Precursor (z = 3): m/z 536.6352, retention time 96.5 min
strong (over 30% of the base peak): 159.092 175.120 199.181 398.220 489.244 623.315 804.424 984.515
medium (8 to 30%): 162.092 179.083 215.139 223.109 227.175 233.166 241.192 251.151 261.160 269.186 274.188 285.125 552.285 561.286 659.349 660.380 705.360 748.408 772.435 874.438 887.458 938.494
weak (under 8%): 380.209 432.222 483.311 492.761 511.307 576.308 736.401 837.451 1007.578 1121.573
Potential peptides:
1) ILFLHPDLGIGGAER, probability 0.99
Modifications: none | Elemental formula: C74H118N20O20 | Bond coverage: 9 of 14 | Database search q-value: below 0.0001 | Protein's organism: Bombyx mori
What each peak is:
ion	m/z
y1	175.120
a2	199.181
b2	227.175
internal LF-CO	233.166
internal LH	251.151
internal LF	261.160
internal FLH	398.220
y4	432.222
y5	489.244
y10++	492.761
internal LFLH	511.307
y11-H2O++	552.285
y11++	561.286
y7	659.349
y8	772.435
y9	887.458
y10	984.515
y11	1121.573

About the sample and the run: The biological source of the sample is Bombyx mori. Sample details: material: whole animal; time: pupa, day 3 post-pupation; stage: pupa. The protease here was trypsin. Setup: Orbitrap Exploris 480, HCD.